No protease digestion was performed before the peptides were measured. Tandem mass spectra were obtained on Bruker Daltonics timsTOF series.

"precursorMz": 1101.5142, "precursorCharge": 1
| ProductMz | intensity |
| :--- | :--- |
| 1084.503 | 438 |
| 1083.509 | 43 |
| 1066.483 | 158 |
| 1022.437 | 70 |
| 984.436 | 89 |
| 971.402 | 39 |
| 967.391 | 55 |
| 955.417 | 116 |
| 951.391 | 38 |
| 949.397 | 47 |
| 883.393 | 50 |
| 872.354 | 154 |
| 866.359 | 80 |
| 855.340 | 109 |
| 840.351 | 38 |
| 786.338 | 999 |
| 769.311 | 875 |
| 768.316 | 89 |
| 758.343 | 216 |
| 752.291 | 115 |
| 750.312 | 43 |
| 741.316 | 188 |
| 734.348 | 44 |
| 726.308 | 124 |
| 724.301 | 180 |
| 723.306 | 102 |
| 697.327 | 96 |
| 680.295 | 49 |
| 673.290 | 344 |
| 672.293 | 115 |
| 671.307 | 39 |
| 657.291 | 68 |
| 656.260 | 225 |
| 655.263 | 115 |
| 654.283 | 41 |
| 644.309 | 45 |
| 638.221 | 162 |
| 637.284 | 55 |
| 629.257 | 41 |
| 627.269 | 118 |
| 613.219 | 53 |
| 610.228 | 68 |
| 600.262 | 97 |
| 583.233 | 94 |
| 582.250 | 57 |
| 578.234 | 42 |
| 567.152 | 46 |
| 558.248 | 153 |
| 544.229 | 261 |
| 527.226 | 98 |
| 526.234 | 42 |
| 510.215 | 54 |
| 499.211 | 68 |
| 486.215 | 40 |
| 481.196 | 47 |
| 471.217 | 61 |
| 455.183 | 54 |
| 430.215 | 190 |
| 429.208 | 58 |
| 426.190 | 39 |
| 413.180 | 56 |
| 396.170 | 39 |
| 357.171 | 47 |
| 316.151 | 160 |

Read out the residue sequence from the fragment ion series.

The precursor at m/z 1101.5142, charge 1+, has a neutral mass of 1100.507 Da.

b-ion series, N-terminus onward, starting at 1.007 (a proton):
b ion 429.208: +428.201 = a stretch that the mass alone does not identify
b ion 558.248: +129.040 = E
b ion 672.293: +114.045 = N
b ion 786.338: +114.045 = N
b ion 883.393: +97.055 = P
b ion 984.436: +101.043 = T
Gap from the last b ion to MH+ - H2O: 99.07 = V

The steps fix [gap 428.201]ENNPTV, where a mass stands for residues that they leave open.

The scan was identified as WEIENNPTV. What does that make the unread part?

428.201 Da is WEI, whose residues add up to 428.206.
Its calculated mass is 1100.514 Da, and the precursor gives 1100.507.

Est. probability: 0.99
Peak annotations: 357.17 = IEN internal | 429.21 = b3 | 430.22 = y4 | 455.18 = ENNP internal | 471.22 = IENN internal | 486.22 = EIEN internal | 527.23 = y5-NH3 | 558.25 = b4 | 654.28 = b5-H2O | 655.26 = b5-NH3 | 672.29 = b5 | 673.29 = y6 | 758.34 = a6 | 768.32 = b6-H2O | 769.31 = b6-NH3 | 786.34 = b6 | 866.36 = b7-NH3 | 883.39 = b7 | 967.39 = b8-NH3 | 984.44 = b8 | 1083.51 = p-H2O | 1084.50 = p-NH3